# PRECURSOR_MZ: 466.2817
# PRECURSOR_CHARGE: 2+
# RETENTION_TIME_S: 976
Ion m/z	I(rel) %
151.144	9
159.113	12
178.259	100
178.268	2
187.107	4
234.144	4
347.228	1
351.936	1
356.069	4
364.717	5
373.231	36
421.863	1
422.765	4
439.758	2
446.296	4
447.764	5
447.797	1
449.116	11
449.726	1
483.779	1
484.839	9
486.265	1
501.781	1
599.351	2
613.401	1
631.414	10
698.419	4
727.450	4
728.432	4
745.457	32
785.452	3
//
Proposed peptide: SVNGKVLSK
Match probability: 0.99
Alternative assignments: none close
Modifications: none
Formula: C40H74N12O13
Mass error: -1.1 ppm
Explained intensity: 46%
Bonds covered: 7 of 8
Order not shown by the fragments: G4-K5
Marked peaks:
159.113	a2
187.107	b2
234.144	y2
347.228	y3
364.717	y7-NH3++
373.231	y7++
422.765	y8++
446.296	y4
486.265	b5
613.401	y6-H2O
631.414	y6
698.419	b7
727.450	y7-H2O
728.432	y7-NH3
745.457	y7
785.452	b8

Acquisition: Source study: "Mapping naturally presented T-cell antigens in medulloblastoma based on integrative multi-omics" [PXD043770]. Sample organism: Homo sapiens. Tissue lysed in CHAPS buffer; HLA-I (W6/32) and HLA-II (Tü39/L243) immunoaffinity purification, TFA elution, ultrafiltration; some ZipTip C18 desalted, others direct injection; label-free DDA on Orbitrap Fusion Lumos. Protease digestion: not performed. Mass spectrometer: Orbitrap Fusion Lumos. Fragmentation method: CID.